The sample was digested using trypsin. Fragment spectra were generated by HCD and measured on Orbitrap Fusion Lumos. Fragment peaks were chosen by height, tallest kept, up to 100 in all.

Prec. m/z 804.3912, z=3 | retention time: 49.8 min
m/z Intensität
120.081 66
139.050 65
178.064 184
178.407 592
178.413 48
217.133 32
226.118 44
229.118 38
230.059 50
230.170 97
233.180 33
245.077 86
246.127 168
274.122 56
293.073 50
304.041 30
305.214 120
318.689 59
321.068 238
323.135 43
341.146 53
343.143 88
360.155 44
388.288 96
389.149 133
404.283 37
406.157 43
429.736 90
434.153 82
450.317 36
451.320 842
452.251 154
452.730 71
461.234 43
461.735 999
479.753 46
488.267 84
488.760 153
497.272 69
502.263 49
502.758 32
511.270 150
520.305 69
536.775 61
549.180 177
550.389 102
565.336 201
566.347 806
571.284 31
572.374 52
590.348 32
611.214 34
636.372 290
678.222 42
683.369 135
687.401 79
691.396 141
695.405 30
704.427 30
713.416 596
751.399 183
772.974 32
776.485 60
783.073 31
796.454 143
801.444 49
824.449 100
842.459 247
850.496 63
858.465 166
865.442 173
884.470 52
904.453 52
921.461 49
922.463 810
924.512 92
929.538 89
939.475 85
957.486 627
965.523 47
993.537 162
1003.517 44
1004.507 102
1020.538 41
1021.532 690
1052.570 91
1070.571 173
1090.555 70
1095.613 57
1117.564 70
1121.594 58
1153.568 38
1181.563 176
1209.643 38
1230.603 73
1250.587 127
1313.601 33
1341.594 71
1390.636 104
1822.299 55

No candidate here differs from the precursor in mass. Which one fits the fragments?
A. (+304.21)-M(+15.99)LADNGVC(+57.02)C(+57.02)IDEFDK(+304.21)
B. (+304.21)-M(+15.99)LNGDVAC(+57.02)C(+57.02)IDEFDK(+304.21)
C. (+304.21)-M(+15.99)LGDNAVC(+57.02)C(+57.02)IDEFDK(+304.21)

Answer: A, (+304.21)-M(+15.99)LADNGVC(+57.02)C(+57.02)IDEFDK(+304.21).

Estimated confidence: firm, 99%
Identified fragments:
451.320 y(1)
922.463 b(6)
566.347 y(2)
1021.532 b(7)
957.486 y(5)
713.416 y(3)
636.372 b(3)
842.459 y(4)
321.068 int C(+57.02)C(+57.02)
565.336 b(2)
751.399 b(4)
549.180 int C(+57.02)C(+57.02)ID
1181.563 b(8)
865.442 b(5)
1070.571 y(6)
246.127 int C(+57.02)I-CO
858.465 b(6)-CH4SO
993.537 a(7)
452.251 b(1)
389.149 int C(+57.02)ID
305.214 whole tag
1390.636 y(8)
1004.507 b(7)-NH3
824.449 y(4)-H2O
245.077 int DE
939.475 y(5)-H2O
434.153 int C(+57.02)C(+57.02)I
687.401 b(4)-CH4SO
1230.603 y(7)
1341.594 b(9)
1117.564 b(8)-CH4SO
120.081 F immonium
274.122 int C(+57.02)I
904.453 b(6)-H2O
572.374 b(3)-CH4SO
293.073 int C(+57.02)C(+57.02)-CO
801.444 b(5)-CH4SO
1003.517 b(7)-H2O
229.118 int ID
1153.568 a(8)
1313.601 a(9)
695.405 y(3)-H2O